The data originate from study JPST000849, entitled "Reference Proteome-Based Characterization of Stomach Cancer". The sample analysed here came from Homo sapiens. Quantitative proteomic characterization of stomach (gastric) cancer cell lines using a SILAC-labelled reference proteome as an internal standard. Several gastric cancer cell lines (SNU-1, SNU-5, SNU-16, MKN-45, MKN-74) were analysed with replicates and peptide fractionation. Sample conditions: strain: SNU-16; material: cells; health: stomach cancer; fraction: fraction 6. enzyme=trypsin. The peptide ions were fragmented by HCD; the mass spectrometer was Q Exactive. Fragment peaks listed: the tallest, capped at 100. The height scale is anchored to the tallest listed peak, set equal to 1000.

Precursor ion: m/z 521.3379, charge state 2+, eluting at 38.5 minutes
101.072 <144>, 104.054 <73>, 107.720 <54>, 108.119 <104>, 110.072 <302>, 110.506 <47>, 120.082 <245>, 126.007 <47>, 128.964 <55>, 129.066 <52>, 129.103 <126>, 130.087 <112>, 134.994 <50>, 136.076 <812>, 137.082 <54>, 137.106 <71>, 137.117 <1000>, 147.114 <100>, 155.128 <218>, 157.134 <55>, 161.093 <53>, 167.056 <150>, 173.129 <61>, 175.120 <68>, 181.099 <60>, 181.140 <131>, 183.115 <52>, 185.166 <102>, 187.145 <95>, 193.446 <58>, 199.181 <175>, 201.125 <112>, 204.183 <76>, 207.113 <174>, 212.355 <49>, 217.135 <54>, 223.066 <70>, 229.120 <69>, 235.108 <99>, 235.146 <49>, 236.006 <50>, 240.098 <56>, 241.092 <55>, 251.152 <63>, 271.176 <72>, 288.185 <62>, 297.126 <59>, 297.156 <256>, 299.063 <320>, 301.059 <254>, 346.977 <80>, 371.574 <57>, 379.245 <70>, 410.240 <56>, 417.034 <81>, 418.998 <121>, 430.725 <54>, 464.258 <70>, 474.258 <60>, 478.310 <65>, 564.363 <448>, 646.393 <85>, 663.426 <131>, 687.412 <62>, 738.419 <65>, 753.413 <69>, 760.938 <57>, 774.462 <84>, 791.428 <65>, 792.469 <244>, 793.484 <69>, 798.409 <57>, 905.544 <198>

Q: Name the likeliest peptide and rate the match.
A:
1. K[+8.0142]IEVPAQLK[+8.0142]	0.99

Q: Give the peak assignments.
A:
* 155.128 = y1
* 564.363 = y5
* 663.426 = y6
* 792.469 = y7
* 905.544 = y8
* 379.245 = b3
* 478.310 = b4
* 288.185 = b5^2+
* 646.393 = b6
* 774.462 = b7
* 137.117 = y1-H2O
* 101.072 = Imm-Q